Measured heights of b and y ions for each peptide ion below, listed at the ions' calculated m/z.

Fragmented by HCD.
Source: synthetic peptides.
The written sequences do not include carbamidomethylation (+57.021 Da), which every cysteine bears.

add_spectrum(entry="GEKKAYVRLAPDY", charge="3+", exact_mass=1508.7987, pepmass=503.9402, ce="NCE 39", peak_list=[(182.081, 9999, "y1"), (187.071, 1050, "b2"), (297.108, 915, "y2"), (315.166, 249, "b3"), (388.719, 80, "b7²⁺"), (394.161, 1064, "y3"), (443.261, 485, "b4"), (465.198, 76, "y4"), (466.769, 2024, "b8²⁺"), (514.298, 1105, "b5"), (523.311, 1123, "b9²⁺"), (558.830, 3842, "b10²⁺"), (664.870, 610, "b12²⁺"), (677.362, 181, "b6"), (734.383, 136, "y6"), (776.430, 138, "b7"), (833.452, 134, "y7"), (932.531, 184, "b8"), (1045.615, 88, "b9"), (1116.652, 133, "b10")])

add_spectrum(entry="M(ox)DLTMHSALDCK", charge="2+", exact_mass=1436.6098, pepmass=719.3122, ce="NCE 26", peak_list=[(147.113, 1256, "y1"), (263.070, 2243, "b2"), (307.143, 9999, "y2"), (376.154, 2407, "b3"), (422.170, 1255, "y3"), (477.201, 1156, "b4"), (535.254, 1111, "y4"), (588.281, 2910, "y10²⁺"), (693.324, 4480, "y6"), (745.301, 1256, "b6"), (830.383, 4231, "y7"), (961.423, 3232, "y8"), (1016.454, 2268, "b9"), (1062.471, 3466, "y9"), (1131.481, 4043, "b10")])

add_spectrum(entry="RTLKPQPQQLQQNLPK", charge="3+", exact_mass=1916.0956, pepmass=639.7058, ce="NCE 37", peak_list=[(147.113, 3610, "y1"), (244.166, 9999, "y2"), (258.156, 258, "b2"), (298.698, 980, "b5²⁺"), (357.250, 772, "y3"), (362.727, 539, "b6²⁺"), (371.240, 2912, "b3"), (411.253, 676, "b7²⁺"), (471.293, 593, "y4"), (475.283, 1210, "b8²⁺"), (499.335, 4726, "b4"), (539.312, 1904, "b9²⁺"), (595.854, 1769, "b10²⁺"), (597.336, 1377, "y10²⁺"), (599.351, 596, "y5"), (659.883, 2148, "b11²⁺"), (723.912, 1231, "b12²⁺"), (724.446, 6059, "b6"), (727.410, 701, "y6"), (780.934, 1860, "b13²⁺"), (840.494, 1056, "y7"), (949.558, 532, "b8"), (968.552, 1049, "y8"), (1077.616, 690, "b9"), (1190.700, 410, "b10"), (1193.664, 1503, "y10")])

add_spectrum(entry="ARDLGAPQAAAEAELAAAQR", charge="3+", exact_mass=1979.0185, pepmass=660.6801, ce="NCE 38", peak_list=[(175.119, 2058, "y1"), (303.178, 673, "y2"), (341.188, 1177, "b7²⁺"), (374.215, 1691, "y3"), (405.217, 2707, "b8²⁺"), (440.735, 4401, "b9²⁺"), (445.252, 3247, "y4"), (456.257, 447, "b4"), (476.254, 1656, "b10²⁺"), (511.773, 931, "b11²⁺"), (513.278, 721, "b5"), (516.289, 4589, "y5"), (576.294, 325, "b12²⁺"), (584.315, 9999, "b6"), (586.307, 137, "y12²⁺"), (629.373, 3745, "y6"), (681.368, 181, "b7"), (758.416, 3091, "y7"), (809.426, 2602, "b8"), (829.453, 3969, "y8"), (880.464, 1863, "b9"), (951.501, 1261, "b10"), (958.495, 2649, "y9"), (1022.538, 737, "b11"), (1029.532, 2500, "y10"), (1100.569, 941, "y11"), (1151.580, 560, "b12"), (1171.607, 687, "y12"), (1351.660, 373, "b14")])

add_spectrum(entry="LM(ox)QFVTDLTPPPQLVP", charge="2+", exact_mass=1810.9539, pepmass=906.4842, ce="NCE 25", peak_list=[(116.071, 1231, "y1"), (215.139, 1256, "y2"), (261.127, 693, "b2"), (389.185, 944, "b3"), (536.254, 1087, "b4"), (635.322, 2541, "b5"), (650.387, 1661, "y6"), (736.370, 1393, "b6"), (747.440, 9579, "y7"), (848.488, 949, "y8"), (851.397, 864, "b7"), (964.481, 2231, "b8"), (1065.529, 9999, "b9"), (1162.581, 631, "b10"), (1484.745, 427, "b13")])

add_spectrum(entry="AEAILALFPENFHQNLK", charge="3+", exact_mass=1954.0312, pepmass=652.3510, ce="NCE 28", peak_list=[(147.113, 1455, "y1"), (201.087, 5864, "b2"), (272.124, 8705, "b3"), (374.240, 397, "y3"), (385.208, 4055, "b4"), (498.292, 1366, "b5"), (563.786, 9999, "y9²⁺"), (569.329, 1072, "b6"), (637.320, 8027, "y10²⁺"), (693.862, 3628, "y11²⁺"), (729.380, 4787, "y12²⁺"), (785.922, 6601, "y13²⁺"), (786.426, 5546, "y6"), (842.464, 1764, "y14²⁺"), (877.983, 1916, "y15²⁺"), (900.469, 1211, "y7"), (1029.511, 740, "y8"), (1126.564, 6542, "y9"), (1273.632, 1448, "y10")])

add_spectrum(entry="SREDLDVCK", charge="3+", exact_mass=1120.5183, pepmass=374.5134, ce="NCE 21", peak_list=[(147.113, 462, "y1"), (203.610, 489, "y3²⁺"), (244.140, 390, "b2"), (244.609, 1340, "b4²⁺"), (261.123, 743, "y4²⁺"), (301.151, 457, "b5²⁺"), (307.143, 3174, "y2"), (317.665, 316, "y5²⁺"), (358.664, 707, "b6²⁺"), (373.183, 460, "b3"), (406.212, 4196, "y3"), (488.210, 9999, "b4"), (488.214, 9999, "b8²⁺"), (517.750, 77, "y8²⁺"), (521.239, 8168, "y4"), (601.294, 2259, "b5"), (634.323, 296, "y5"), (716.321, 1076, "b6")])

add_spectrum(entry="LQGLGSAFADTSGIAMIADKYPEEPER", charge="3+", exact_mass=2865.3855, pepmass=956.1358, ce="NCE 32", peak_list=[(175.119, 3396, "y1"), (242.150, 2563, "b2"), (299.171, 2920, "b3"), (401.214, 2871, "y3"), (530.257, 2386, "y4"), (659.299, 649, "y5"), (739.353, 935, "y12²⁺"), (756.352, 9999, "y6"), (831.414, 770, "y14²⁺"), (903.441, 1531, "y16²⁺"), (919.416, 4057, "y7"), (953.964, 2230, "y17²⁺"), (1011.478, 1769, "y18²⁺"), (1046.996, 3501, "y19²⁺"), (1047.510, 6332, "y8"), (1120.531, 4406, "y20²⁺"), (1156.049, 1606, "y21²⁺"), (1162.537, 1871, "y9"), (1233.575, 6039, "y10"), (1233.597, 6039, "b24²⁺"), (1346.644, 2566, "b26²⁺"), (1346.659, 2566, "y11"), (1477.699, 1869, "y12"), (1548.736, 3916, "y13"), (1718.842, 1072, "y15")])

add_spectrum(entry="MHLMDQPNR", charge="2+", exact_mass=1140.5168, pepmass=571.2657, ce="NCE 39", peak_list=[(175.119, 4565, "y1"), (269.107, 9999, "b2"), (382.191, 2871, "b3"), (386.215, 1328, "y3"), (505.745, 881, "y8²⁺"), (514.273, 6269, "y4"), (628.258, 215, "b5"), (629.300, 1398, "y5"), (760.341, 4907, "y6"), (873.425, 7421, "y7"), (1010.484, 797, "y8")])

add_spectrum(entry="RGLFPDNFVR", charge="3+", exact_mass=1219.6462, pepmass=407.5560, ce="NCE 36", peak_list=[(175.119, 5170, "y1"), (214.130, 1603, "b2"), (274.187, 2571, "y2"), (327.214, 9999, "b3"), (374.193, 467, "y6²⁺"), (421.256, 2607, "y3"), (474.282, 9657, "b4"), (535.299, 5624, "y4"), (650.326, 4233, "y5"), (686.362, 2114, "b6"), (747.378, 1960, "y6"), (800.405, 405, "b7")])

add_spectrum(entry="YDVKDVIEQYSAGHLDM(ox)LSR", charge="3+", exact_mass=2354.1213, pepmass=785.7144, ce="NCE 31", peak_list=[(175.119, 2208, "y1"), (262.151, 1167, "y2"), (279.098, 9999, "b2"), (375.235, 1141, "y3"), (378.166, 2099, "b3"), (444.224, 3200, "y7²⁺"), (472.735, 1589, "y8²⁺"), (481.745, 585, "b8²⁺"), (506.261, 577, "b4"), (508.253, 1819, "y9²⁺"), (522.270, 2380, "y4"), (545.774, 723, "b9²⁺"), (551.769, 2489, "y10²⁺"), (621.288, 3340, "b5"), (627.306, 396, "b10²⁺"), (633.301, 2622, "y11²⁺"), (637.297, 3152, "y5"), (670.822, 390, "b11²⁺"), (697.330, 2027, "y12²⁺"), (720.356, 3737, "b6"), (750.381, 4604, "y6"), (761.851, 3818, "y13²⁺"), (803.381, 1117, "b14²⁺"), (818.393, 5136, "y14²⁺"), (833.440, 2414, "b7"), (859.923, 695, "b15²⁺"), (867.928, 2910, "y15²⁺"), (887.440, 1943, "y7"), (917.436, 1008, "b16²⁺"), (925.441, 8949, "y16²⁺"), (944.462, 4074, "y8"), (962.483, 1732, "b8"), (989.489, 3962, "y17²⁺"), (1015.499, 3073, "y9"), (1039.023, 809, "y18²⁺"), (1090.542, 2026, "b9"), (1102.531, 3235, "y10"), (1265.594, 1457, "y11"), (1393.653, 735, "y12"), (1522.695, 575, "y13")])

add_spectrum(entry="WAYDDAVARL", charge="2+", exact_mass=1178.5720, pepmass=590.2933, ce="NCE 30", peak_list=[(132.102, 202, "y1"), (258.124, 4914, "b2"), (288.203, 590, "y2"), (359.240, 1577, "y3"), (421.187, 284, "b3"), (458.309, 1656, "y4"), (461.735, 176, "y8²⁺"), (529.346, 2856, "y5"), (536.214, 153, "b4"), (644.373, 3227, "y6"), (759.400, 4436, "y7"), (922.463, 9999, "y8"), (993.500, 4389, "y9"), (1048.485, 496, "b9")])

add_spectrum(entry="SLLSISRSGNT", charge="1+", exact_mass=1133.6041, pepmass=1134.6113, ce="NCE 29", peak_list=[(201.123, 2539, "b2"), (314.207, 1786, "b3"), (378.162, 1121, "y4"), (401.239, 4089, "b4"), (534.263, 1564, "y5"), (621.295, 2390, "y6"), (734.379, 1245, "y7"), (757.457, 9555, "b7"), (821.411, 1745, "y8"), (844.489, 3144, "b8"), (901.510, 1329, "b9"), (934.495, 1517, "y9"), (1015.553, 9999, "b10")])

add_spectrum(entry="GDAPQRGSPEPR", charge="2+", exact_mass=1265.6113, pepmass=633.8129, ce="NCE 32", peak_list=[(175.119, 481, "y1"), (272.172, 1924, "y2"), (512.270, 153, "y9²⁺"), (547.789, 9999, "y10²⁺"), (625.305, 640, "b6"), (642.321, 301, "y6"), (995.454, 1581, "b10")])